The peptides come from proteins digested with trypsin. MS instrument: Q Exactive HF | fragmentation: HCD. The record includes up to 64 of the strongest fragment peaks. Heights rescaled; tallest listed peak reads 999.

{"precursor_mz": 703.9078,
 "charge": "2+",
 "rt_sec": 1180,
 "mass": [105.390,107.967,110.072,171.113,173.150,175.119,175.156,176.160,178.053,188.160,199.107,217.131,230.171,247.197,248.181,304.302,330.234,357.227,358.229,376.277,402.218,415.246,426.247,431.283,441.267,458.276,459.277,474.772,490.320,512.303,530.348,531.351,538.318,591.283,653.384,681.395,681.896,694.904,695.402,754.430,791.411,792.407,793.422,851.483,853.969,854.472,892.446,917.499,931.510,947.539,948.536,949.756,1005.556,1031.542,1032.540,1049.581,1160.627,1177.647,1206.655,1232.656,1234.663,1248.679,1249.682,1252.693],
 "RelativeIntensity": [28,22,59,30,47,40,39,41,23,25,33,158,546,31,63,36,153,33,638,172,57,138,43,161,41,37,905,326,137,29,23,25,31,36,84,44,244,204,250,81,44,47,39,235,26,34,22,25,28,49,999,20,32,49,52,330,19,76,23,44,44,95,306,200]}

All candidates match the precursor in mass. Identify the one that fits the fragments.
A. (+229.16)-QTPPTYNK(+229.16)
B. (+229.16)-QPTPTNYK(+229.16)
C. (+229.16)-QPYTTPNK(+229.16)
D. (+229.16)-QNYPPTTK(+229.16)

Option A. Matched b and y ions stand at 13 for A, 8 for B, 6 for C and 4 for D.

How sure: confident, 99%
Interpreted peaks: 171.113 (int TP-CO) | 199.107 (int TP) | 230.171 (cleaved tag) | 330.234 (a1) | 358.229 (b1) | 376.277 (y1) | 426.247 (y5++) | 431.283 (a2) | 441.267 (b2-H2O) | 459.277 (b2) | 474.772 (y6++) | 490.320 (y2) | 538.318 (b3-H2O) | 653.384 (b4) | 694.904 (precursor-H2O++) | 695.402 (precursor-H2O++ iso1) | 754.430 (b5) | 851.483 (y5) | 917.499 (b6) | 931.510 (y6-NH3) | 948.536 (y6) | 1031.542 (b7) | 1032.540 (b7 iso1) | 1049.581 (y7)